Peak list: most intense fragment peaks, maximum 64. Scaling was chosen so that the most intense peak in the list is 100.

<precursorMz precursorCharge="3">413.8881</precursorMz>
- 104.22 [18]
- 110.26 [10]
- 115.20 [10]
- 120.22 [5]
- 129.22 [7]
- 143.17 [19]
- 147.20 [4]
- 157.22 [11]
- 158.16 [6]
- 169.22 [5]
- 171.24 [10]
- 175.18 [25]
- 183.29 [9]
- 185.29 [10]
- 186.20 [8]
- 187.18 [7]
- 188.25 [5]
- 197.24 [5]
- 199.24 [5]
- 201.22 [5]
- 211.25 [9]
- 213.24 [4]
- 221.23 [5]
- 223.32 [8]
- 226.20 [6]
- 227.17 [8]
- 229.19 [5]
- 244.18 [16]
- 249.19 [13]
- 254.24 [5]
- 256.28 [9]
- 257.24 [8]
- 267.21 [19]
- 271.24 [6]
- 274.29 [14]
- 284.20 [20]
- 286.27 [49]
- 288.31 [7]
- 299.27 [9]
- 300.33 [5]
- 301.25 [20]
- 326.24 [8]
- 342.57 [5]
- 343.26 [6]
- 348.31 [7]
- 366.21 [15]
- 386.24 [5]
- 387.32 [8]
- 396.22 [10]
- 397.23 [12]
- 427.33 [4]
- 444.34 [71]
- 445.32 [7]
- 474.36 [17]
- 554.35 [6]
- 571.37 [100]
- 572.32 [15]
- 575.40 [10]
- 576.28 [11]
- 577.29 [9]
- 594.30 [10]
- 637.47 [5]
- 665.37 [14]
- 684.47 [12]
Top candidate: EHVLDAMGLVR
Conf.: 0.99
Formula: C53H90N16O16S
Cleavages seen: 8 of 10
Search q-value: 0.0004
Order not fixed by the main ion series: E1-H2, L4-D5
Interpreted peaks: 175.18 [y1], 274.29 [y2], 387.32 [y3], 444.34 [y4], 575.40 [y5], 288.31 [y5 2+], 267.21 [b2], 366.21 [b3], 594.30 [b5], 665.37 [b6], 249.19 [b2-H2O], 576.28 [b5-H2O], 104.22 [immonium M], 110.26 [immonium H], 445.32 [y4 isotope]

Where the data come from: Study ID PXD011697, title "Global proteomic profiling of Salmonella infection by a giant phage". Sample conditions: organism: Salmonella enterica serovar Typhimurium; material: cells; medium: M9CA medium with glucose. Protease: trypsin. Instrument | Orbitrap Fusion Lumos. Fragments were measured at unit resolution, so match them within 0.5 m/z.